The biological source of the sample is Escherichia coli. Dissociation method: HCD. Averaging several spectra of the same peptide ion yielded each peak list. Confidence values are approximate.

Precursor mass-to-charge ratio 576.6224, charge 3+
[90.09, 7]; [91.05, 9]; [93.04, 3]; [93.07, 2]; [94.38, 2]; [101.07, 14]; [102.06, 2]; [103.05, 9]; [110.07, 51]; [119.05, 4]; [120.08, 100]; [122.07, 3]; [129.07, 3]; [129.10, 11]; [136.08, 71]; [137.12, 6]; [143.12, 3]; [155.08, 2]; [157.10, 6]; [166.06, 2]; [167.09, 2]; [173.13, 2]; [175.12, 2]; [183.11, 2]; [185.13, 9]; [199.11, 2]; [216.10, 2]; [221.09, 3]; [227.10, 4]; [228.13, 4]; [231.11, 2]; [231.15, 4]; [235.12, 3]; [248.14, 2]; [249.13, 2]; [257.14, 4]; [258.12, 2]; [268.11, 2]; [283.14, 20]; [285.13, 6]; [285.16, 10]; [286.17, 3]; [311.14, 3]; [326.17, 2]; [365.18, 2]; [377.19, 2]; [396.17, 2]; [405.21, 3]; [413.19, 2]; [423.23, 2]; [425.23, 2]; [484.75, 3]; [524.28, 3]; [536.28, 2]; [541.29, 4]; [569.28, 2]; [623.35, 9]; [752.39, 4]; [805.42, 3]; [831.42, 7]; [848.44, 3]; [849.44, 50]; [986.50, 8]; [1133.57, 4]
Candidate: FYGVQFHPEVTHTR[Label:13C(6)15N(4)] (firm)
Formula: C74[13C]6H112N18[15N]4O21
Cleavages seen: 10 of 13
From protein: GMP synthase [glutamine-hydrolyzing] (guaA, P04079)
Order not fixed by the main ion series: F1-Y2, G3-Q5
What each peak is: 185.13 is y1; 286.17 is y2; 423.23 is y3; 524.28 is y4; 623.35 is y5; 752.39 is y6; 849.44 is y7; 425.23 is y7^2; 986.50 is y8; 1133.57 is y9; 311.14 is b2; 484.75 is y8-18^2; 283.14 is a2; 129.10 is internal-GV-28; 157.10 is internal-GV; 199.11 is internal-PE-28; 221.09 is internal-YG; 227.10 is internal-PE; 228.13 is internal-VQ; 235.12 is internal-HP; 257.14 is internal-FH-28; 285.13 is internal-FH; 285.16 is internal-GVQ; 326.17 is internal-PEV; 413.19 is internal-QFH; 101.07 is immonium Q; 102.06 is immonium E; 110.07 is immonium H; 120.08 is immonium F; 136.08 is immonium Y